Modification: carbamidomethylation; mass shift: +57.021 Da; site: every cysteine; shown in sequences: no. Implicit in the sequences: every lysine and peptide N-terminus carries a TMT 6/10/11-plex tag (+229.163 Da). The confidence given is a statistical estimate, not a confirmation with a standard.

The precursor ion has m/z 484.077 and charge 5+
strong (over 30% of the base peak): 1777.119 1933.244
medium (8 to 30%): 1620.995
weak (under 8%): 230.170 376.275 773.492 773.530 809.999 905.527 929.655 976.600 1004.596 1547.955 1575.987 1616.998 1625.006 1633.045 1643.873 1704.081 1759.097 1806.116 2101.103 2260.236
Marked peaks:
1643.87,y12
773.49,b3
230.17,intact tag
Match: KGEPEREKPGVESMR
P(correct): 60%
Other contenders: none
Neutral mass: 2415.349 Da

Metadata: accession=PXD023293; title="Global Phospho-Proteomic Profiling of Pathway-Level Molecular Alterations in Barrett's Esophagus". Organism(s): Homo sapiens. Sample details: material: esophageal biopsy; multiplexed: Barrett's esophagus, paired adjacent normal and non-Barrett's control biopsies. The peptides come from proteins digested with trypsin. The instrument in this experiment was Q Exactive HF-X. Fragment m/z values are singly charged equivalents where a charge could be assigned, and as recorded otherwise.